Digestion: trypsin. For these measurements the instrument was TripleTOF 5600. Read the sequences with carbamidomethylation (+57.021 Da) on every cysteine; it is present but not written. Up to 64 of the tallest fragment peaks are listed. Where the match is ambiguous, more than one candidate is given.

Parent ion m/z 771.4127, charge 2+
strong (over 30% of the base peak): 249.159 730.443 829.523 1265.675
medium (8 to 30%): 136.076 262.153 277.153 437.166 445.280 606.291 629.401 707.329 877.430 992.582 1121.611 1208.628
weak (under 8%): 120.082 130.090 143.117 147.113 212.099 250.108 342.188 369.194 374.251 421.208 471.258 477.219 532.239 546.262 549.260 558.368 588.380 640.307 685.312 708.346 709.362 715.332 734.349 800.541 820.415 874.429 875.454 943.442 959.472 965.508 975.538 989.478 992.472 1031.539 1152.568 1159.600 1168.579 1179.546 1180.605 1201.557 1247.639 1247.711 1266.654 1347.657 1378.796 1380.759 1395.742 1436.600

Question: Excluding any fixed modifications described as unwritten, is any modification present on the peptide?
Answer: None.

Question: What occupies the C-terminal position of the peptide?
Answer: It is lysine (K).

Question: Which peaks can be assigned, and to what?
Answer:
y12: 1265.68
a2: 249.16
y7: 730.44
y8: 829.52
y9: 992.58
b2: 277.15
y10: 1121.61
y6: 629.40
imm(Y): 136.08
y4: 445.28
internal GSEY: 437.17
y5: 558.37
b5-H2O: 532.24
b4: 421.21
y9-NH3: 975.54
y12-H2O: 1247.64
y1: 147.11
b11: 1168.58
b13: 1395.74

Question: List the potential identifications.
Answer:
- YLGSEYVTAIANLK | 99%

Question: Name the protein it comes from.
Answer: Lactotransferrin (LTF, P14632), residues 675 to 688 (not unique: other genes encoding it, 3).

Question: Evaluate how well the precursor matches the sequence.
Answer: Calc. m/z 771.4141, error -1.9 ppm.

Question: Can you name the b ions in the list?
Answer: b2, b4, b11 and b13.

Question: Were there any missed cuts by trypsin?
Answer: Missed sites: 0.